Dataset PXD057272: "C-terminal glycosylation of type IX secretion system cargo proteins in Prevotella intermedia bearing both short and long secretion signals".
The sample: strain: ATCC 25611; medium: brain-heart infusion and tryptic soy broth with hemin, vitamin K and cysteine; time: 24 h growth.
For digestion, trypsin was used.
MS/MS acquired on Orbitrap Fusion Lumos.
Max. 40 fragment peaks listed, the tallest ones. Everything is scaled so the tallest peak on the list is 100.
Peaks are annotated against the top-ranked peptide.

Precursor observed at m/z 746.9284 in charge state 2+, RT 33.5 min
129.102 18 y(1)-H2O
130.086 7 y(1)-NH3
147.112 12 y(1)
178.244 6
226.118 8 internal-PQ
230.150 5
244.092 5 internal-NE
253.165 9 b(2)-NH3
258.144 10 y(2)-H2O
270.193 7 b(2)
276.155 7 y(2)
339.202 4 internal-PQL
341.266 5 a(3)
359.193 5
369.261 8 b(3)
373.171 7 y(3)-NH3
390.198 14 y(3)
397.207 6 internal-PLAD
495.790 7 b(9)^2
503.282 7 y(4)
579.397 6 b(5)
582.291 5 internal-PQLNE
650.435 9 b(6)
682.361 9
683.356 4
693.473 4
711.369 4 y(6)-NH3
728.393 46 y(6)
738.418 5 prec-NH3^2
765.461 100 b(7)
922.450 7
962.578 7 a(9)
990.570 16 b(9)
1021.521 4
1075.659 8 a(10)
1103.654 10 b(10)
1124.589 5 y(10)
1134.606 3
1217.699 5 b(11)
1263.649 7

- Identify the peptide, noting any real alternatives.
  LRVPLADPQLNEK [0.99]

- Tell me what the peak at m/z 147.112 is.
  The peak at m/z 147.112 is assigned to y(1), which represents the last residue (K), charge 1+.

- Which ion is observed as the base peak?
  m/z 765.461 is assigned as b(7), that is, the first 7 residues (LRVPLAD), charge 1+.